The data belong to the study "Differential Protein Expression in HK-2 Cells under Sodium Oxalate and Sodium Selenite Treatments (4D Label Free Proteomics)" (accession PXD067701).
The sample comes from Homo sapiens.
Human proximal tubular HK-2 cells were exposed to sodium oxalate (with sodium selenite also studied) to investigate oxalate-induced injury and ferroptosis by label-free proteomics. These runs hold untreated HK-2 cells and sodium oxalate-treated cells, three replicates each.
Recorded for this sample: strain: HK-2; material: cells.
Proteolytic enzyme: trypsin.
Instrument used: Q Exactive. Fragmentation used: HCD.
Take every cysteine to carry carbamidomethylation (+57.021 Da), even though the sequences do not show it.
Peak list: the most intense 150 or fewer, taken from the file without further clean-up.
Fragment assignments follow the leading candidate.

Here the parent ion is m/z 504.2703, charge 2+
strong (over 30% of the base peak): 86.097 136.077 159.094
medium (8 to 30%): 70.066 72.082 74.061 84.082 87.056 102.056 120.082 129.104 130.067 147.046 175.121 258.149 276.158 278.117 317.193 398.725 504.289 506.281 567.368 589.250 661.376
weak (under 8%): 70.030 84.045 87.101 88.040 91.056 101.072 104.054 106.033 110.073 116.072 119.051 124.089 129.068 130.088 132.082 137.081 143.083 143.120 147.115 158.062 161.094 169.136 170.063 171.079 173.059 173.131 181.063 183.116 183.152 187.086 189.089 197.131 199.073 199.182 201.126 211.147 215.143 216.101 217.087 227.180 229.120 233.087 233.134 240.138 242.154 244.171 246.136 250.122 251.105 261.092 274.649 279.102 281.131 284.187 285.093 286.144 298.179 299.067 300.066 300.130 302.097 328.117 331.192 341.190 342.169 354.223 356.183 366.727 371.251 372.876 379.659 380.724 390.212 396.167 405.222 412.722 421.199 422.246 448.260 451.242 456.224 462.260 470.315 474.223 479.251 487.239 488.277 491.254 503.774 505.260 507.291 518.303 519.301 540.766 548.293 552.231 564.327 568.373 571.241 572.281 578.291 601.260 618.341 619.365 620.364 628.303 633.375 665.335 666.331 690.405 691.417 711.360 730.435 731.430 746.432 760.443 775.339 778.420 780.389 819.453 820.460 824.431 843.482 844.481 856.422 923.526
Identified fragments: 175.121: y1 +R; 506.281: y4 +SIM; 619.365: y5 +I; 690.405: y6 +A; 819.453: y7 +E; 189.089: b2 +ST; 171.079: b2-H2O; 161.094: a2; 74.061: immonium T; 84.045: immonium E-H2O; 86.097: immonium L/I; 102.056: immonium E; 104.054: immonium M; 87.101: immonium L/I isotope; 620.364: y5 isotope; 820.460: y7 isotope
ID: STEAISIMR
Confidence: 0.75